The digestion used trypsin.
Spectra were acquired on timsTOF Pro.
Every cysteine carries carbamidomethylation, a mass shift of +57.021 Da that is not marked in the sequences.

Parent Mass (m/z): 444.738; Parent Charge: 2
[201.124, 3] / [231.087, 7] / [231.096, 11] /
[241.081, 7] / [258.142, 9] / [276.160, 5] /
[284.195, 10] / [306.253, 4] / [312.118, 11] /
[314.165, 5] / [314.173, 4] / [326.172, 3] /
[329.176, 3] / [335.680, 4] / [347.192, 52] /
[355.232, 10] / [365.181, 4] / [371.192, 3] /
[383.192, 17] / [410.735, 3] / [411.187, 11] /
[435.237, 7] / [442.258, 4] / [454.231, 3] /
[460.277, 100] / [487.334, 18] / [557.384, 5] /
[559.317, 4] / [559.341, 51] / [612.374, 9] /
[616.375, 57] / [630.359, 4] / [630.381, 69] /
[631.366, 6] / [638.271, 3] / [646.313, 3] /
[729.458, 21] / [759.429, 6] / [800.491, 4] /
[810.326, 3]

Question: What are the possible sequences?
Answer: EEAVLAEK
How sure: confident, 99%

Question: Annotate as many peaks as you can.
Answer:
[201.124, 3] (none) / [231.087, 7] (none) / [231.096, 11] (a2) /
[241.081, 7] (b2-H2O) / [258.142, 9] (y2-H2O) / [276.160, 5] (y2) /
[284.195, 10] (int. AVL) / [306.253, 4] (none) / [312.118, 11] (b3-H2O) /
[314.165, 5] (none) / [314.173, 4] (int. LAE) / [326.172, 3] (none) /
[329.176, 3] (y3-H2O) / [335.680, 4] (none) / [347.192, 52] (y3) /
[355.232, 10] (int. AVLA) / [365.181, 4] (none) / [371.192, 3] (none) /
[383.192, 17] (none) / [410.735, 3] (none) / [411.187, 11] (b4-H2O) /
[435.237, 7] (none) / [442.258, 4] (y4-H2O) / [454.231, 3] (none) /
[460.277, 100] (y4) / [487.334, 18] (none) / [557.384, 5] (none) /
[559.317, 4] (none) / [559.341, 51] (y5) / [612.374, 9] (y6-H2O) /
[616.375, 57] (none) / [630.359, 4] (none) / [630.381, 69] (y6) /
[631.366, 6] (none) / [638.271, 3] (none) / [646.313, 3] (none) /
[729.458, 21] (none) / [759.429, 6] (y7) / [800.491, 4] (none) /
[810.326, 3] (none)

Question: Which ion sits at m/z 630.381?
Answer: m/z 630.381 = y6; the last 6 residues (AVLAEK), charge 1+.

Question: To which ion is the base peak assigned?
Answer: The m/z 460.277 peak is y4, meaning the last 4 residues (LAEK), charge 1+.

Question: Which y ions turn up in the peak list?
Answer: y2, y3, y4, y5, y6 and y7.

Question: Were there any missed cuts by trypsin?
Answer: Missed cleavages: none.